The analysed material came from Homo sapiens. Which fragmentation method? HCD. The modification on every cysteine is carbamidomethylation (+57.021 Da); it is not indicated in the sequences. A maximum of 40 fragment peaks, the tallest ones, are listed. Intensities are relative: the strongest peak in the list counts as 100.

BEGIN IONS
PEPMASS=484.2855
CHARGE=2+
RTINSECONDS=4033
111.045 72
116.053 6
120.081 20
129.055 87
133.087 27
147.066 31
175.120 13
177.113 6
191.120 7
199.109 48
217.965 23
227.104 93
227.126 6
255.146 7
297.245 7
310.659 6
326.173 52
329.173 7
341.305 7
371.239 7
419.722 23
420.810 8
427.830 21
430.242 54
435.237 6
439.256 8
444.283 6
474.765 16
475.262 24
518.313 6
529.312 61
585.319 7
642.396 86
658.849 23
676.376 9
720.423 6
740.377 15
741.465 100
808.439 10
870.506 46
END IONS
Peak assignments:
m/z 175.120: y_1
m/z 199.109: a_2
m/z 227.104: b_2
m/z 255.146: y_2-17
m/z 326.173: b_3
m/z 371.239: y_7^2+
m/z 430.242: y_4
m/z 439.256: b_4
m/z 529.312: y_5
m/z 642.396: y_6
m/z 741.465: y_7
m/z 870.506: y_8
Peptide call: PEVLVSAPR, confident, 99%
Mods: none
Elemental formula: C43H74N12O13
Calculated monoisotopic mass: 966.5498 Da
Bonds covered: 6 of 8
Organism: Homo sapiens
Neutral mass: 966.556 Da
Residues whose order the peaks leave open: S6-P8